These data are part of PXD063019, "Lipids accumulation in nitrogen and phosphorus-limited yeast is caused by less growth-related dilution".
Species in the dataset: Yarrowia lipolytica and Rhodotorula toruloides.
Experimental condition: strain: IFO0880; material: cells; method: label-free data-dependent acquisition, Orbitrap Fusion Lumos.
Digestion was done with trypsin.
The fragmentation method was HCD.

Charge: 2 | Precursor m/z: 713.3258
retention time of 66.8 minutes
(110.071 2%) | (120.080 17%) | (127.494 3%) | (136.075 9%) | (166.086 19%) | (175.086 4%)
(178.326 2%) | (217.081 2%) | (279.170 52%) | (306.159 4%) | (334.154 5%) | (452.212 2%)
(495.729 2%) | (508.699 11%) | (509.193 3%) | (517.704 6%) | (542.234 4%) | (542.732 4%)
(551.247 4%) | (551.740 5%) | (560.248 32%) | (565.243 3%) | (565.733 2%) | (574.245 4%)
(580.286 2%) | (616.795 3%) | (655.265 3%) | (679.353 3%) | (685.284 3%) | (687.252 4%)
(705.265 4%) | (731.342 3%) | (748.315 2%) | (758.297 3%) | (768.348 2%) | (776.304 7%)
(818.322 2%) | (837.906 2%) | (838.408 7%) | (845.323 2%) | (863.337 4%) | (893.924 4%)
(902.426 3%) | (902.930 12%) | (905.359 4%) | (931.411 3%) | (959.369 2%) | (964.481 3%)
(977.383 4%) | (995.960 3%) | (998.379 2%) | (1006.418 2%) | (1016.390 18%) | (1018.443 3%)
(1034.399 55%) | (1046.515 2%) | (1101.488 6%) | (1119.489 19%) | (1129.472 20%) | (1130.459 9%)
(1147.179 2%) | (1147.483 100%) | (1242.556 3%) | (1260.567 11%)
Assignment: ESYGMHASNGILF
Probability: 0.99
Runners-up: n/a
Mods: none
Formula: C63H92N16O20S
Precursor mass error: -1.7 ppm
Explained intensity: 72%
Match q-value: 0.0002
Peptide ends: one end was not made by the enzyme
Residues the ladder does not order: E1-S2, G4-H6
Assigned peaks:
y1 +F: 166.086
y2 +L: 279.170
y10: 1046.515
b2 +ES: 217.081
b6: 705.265
b7 +A: 776.304
b8 +S: 863.337
b9 +N: 977.383
b10 +G: 1034.399
b10(2+): 517.704
b11 +I: 1147.483
b11(2+): 574.245
b12 +L: 1260.567
b6-18: 687.252
b7-18: 758.297
b8-18: 845.323
b9-18: 959.369
b10-18: 1016.390
b10-18(2+): 508.699
b10-17(2+): 509.193
b11-18: 1129.472
b11-17: 1130.459
b11-18(2+): 565.243
b11-17(2+): 565.733
b12-18: 1242.556
a11: 1119.489
imm. H: 110.071
imm. F: 120.080
imm. Y: 136.075